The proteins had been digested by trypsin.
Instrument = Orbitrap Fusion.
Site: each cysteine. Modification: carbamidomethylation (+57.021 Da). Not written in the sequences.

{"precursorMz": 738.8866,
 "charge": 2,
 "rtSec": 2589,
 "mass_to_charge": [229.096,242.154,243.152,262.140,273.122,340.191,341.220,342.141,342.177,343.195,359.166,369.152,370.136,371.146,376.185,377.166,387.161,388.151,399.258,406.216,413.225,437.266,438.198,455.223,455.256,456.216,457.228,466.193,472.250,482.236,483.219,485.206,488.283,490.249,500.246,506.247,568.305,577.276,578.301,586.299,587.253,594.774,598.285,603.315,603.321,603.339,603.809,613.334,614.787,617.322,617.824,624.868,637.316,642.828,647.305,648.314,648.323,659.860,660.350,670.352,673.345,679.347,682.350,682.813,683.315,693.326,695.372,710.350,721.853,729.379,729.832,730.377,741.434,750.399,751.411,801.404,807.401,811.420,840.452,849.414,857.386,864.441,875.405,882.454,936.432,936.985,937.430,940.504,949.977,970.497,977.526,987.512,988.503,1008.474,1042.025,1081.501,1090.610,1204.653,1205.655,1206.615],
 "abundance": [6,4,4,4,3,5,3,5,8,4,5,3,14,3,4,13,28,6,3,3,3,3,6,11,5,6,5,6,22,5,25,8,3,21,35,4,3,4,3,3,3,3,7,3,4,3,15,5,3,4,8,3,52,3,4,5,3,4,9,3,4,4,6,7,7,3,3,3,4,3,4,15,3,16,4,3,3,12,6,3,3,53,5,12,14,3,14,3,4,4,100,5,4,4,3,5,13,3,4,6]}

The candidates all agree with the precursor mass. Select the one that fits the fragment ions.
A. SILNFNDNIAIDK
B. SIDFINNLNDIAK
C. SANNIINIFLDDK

Best fit: C
The b and y ion matches total 2 for A, 1 for B and 17 for C.

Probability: 0.99
Ion assignments: 262.140 y2, 273.122 b3, 341.220 NII internal, 342.177 NNI internal, 359.166 a4, 369.152 b4-H2O, 370.136 b4-NH3, 376.185 FLD internal, 377.166 y3, 387.161 b4, 455.256 NNII internal, 472.250 a5, 482.236 b5-H2O, 483.219 b5-NH3, 488.283 INIF internal, 490.249 y4, 500.246 b5, 613.334 b6, 637.316 y5, 659.860 y11²⁺, 695.372 y12²⁺, 710.350 b7-NH3, 730.377 precursor-NH3²⁺, 750.399 y6, 840.452 b8, 864.441 y7, 970.497 b9-NH3, 977.526 y8, 987.512 b9, 1090.610 y9, 1204.653 y10, 1205.655 y10+i